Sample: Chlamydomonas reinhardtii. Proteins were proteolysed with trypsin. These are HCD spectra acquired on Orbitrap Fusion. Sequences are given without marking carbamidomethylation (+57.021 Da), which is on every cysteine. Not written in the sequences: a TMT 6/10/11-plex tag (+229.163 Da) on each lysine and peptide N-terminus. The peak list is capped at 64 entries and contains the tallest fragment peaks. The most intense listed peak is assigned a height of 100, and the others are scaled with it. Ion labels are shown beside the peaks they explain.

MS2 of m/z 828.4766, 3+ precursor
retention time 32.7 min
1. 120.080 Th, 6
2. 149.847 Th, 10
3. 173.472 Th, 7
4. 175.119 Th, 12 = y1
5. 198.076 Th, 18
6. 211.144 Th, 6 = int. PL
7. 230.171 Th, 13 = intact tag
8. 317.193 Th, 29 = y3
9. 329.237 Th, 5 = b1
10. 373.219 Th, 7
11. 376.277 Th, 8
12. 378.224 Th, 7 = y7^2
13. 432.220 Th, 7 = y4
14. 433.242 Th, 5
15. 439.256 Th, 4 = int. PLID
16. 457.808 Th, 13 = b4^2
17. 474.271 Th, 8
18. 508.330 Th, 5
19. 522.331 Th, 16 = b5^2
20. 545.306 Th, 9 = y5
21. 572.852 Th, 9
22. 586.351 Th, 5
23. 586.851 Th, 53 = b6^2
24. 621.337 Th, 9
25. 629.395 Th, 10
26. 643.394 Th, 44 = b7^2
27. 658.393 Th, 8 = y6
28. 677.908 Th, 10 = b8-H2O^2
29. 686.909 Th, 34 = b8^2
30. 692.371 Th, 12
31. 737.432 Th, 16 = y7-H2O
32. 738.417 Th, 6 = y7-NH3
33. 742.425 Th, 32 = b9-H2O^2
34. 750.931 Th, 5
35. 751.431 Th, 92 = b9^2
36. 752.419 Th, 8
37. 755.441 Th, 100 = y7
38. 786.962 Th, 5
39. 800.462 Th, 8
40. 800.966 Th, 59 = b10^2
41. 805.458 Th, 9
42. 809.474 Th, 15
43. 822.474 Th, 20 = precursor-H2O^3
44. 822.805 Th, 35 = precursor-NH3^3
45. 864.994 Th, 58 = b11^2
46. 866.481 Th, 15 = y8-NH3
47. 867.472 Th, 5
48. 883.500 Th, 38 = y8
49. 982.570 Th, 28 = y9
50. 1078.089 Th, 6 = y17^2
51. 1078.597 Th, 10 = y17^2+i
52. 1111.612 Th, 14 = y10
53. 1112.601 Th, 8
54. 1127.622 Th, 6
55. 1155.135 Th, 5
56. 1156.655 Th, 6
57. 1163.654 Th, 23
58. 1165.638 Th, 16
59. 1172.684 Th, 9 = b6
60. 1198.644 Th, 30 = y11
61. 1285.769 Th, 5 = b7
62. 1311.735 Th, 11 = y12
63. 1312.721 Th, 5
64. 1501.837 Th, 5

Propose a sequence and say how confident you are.
VKVEEELSEVQPLIDAAR
Probability: 0.99